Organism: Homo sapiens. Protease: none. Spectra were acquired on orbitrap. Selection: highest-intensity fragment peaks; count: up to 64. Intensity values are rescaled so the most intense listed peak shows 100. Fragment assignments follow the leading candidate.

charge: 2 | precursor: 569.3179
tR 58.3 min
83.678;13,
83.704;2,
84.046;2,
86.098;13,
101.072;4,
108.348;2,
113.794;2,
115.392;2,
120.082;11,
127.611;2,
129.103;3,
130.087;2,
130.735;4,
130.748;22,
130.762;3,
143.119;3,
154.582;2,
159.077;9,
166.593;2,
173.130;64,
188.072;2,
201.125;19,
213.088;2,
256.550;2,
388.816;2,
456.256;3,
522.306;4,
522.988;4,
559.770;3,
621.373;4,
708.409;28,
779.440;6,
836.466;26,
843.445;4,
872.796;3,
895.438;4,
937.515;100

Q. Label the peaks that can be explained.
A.
y9 937.515
a2 173.130
y6 708.409
y8 836.466
b2 201.125
imm(L/I) 86.098
internal TG 159.077
y7 779.440
y4 522.306
y5 621.373

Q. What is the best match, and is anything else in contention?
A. TVTGASVIRAY, probability 99%

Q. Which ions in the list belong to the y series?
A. y4, y5, y6, y7, y8 and y9.

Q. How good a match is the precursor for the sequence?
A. The error is +2.0 ppm relative to the theoretical m/z of 569.3168.

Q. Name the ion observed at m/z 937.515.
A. It is y9 at m/z 937.515: the last 9 residues (TGASVIRAY), charge 1+.

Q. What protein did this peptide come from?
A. ATP-binding cassette sub-family C member 3 (ABCC3, O15438), residues 1154 to 1164.